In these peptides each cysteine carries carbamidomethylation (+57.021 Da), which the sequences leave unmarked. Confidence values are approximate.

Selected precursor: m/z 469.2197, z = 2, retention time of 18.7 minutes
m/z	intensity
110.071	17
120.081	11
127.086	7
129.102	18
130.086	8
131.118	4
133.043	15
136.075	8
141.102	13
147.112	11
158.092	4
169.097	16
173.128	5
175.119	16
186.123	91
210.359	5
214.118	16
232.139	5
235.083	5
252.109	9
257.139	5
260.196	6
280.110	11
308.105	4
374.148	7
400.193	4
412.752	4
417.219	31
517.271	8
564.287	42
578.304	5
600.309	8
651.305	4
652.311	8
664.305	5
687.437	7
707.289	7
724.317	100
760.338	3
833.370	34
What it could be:
1) NVCFGQGR	confident
Molecular formula: C38H60N14O12S | Monoisotopic mass: 936.4236 Da | Precursor error: +1.3 ppm | Explained intensity: 62% | Bond coverage: 5 of 7 | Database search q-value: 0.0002 | Protein: Uncharacterized protein LOC116289639 (LOC116289639, A0A6P8HA47) | Neutral mass: 936.425 Da | Order not fixed by the main ion series: N1-V2, G5-Q6
Fragment annotation:
  175.119 y1
  232.139 y2
  417.219 y4
  564.287 y5
  724.317 y6
  214.118 b2
  374.148 b3
  158.092 y1-NH3
  400.193 y4-NH3
  707.289 y6-NH3
  186.123 a2
  280.110 int(CF-CO)
  308.105 int(CF)
  120.081 F immonium
  133.043 C(cam) immonium

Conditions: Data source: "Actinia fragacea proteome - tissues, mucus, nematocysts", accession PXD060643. Organism of origin: Actinia fragacea. Sample details: material: nematocysts; extract: SDT buffer protein extract, trypsin digest. Digestion was done with trypsin. MS used: Q Exactive HF.